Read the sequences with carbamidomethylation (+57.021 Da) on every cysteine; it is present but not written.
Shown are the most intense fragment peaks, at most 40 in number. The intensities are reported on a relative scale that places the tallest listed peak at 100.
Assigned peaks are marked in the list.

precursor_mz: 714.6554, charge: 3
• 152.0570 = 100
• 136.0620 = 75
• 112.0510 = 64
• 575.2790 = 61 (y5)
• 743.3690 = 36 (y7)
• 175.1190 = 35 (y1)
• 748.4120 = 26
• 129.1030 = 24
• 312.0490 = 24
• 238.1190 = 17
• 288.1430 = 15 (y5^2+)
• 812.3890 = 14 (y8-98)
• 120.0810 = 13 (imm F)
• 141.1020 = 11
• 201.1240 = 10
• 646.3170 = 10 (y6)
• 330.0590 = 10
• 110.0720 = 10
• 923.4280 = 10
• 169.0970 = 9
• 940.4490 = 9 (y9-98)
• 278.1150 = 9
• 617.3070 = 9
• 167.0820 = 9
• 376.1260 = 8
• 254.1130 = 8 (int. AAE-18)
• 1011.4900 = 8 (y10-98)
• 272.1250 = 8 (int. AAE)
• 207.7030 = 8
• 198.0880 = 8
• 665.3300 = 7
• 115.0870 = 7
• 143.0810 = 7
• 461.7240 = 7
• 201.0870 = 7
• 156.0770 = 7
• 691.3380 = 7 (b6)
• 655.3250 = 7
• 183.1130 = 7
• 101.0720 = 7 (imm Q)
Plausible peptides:
#1 FSKEQAAEAAAQS[Phospho]PAPSTDR (very likely, 90%)
Modified residues: phosphorylation on S13 | Bonds covered: 5 of 19 | Taxon: Neurospora crassa | Measured neutral mass: 2140.944 Da | Order not shown by the fragments: F1-A6, A7-S13, P16-D19

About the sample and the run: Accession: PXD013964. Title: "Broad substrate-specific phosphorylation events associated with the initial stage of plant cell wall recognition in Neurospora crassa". Organism(s): Neurospora crassa. Conditions of this sample: strain: FGSC 2489; genotype: wild type; medium: Vogel's salts, pre-grown on 2% sucrose; treatment: D-glucose; dose: 2 mM; time: 2 minute; extract: IMAC phosphopeptide enrichment. Protein digestion was performed with trypsin. Tandem mass spectra were obtained on Q Exactive.